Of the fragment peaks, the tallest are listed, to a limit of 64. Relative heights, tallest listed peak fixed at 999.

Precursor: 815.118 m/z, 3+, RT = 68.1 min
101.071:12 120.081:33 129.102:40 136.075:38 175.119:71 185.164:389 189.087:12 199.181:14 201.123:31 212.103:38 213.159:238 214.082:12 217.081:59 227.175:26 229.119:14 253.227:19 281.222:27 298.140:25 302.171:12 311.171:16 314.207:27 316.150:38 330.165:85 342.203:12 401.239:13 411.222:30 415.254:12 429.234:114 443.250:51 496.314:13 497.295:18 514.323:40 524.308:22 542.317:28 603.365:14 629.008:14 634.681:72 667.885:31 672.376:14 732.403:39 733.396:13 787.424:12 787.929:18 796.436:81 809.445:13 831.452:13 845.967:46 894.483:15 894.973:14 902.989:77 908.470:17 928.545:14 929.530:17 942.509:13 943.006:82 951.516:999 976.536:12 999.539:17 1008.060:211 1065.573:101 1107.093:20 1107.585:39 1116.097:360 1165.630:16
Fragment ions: 175.119 y1; 603.365 y10++; 667.885 y11++; 732.403 y12++; 796.436 y13++; 845.967 y14++; 902.989 y15++; 951.516 y16++; 1008.060 y17++; 1065.573 y18++; 1116.097 y19++; 1165.630 y20++; 213.159 b2; 314.207 b3; 429.234 b4; 542.317 b5; 976.536 y8-NH3; 787.424 y13-H2O++; 787.929 y13-NH3++; 894.483 y15-NH3++; 942.509 y16-H2O++; 943.006 y16-NH3++; 999.539 y17-NH3++; 1107.093 y19-H2O++; 1107.585 y19-NH3++; 411.222 b4-H2O; 524.308 b5-H2O; 185.164 a2; 401.239 a4; 514.323 a5; 809.445 parent-NH3+++; 189.087 internal-TD-CO; 201.123 internal-VT; 212.103 internal-PN; 217.081 internal-TD; 229.119 internal-DL; 298.140 internal-VTD-H2O; 311.171 internal-PNV; 316.150 internal-VTD; 330.165 internal-TDL; 342.203 internal-EIV; 101.071 immonium Q
ID: LVTDLPNVQEEIVNIHNALRR
ID confidence: 0.99
Modified residues: none | Elemental formula: C106H179N33O33 | Explained intensity: 88% | Backbone bonds with an ion: 12 of 20 | Protein: Cysteine-rich secretory protein 1 (CRISP1, P54107) | Protein's organism: Homo sapiens | Observed mass: 2442.332 Da | Order taken from the database: I12-R20

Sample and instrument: The analysed material came from Homo sapiens. Experimental condition: material: ejaculated spermatozoa. The digestion used trypsin. Acquired with HCD fragmentation.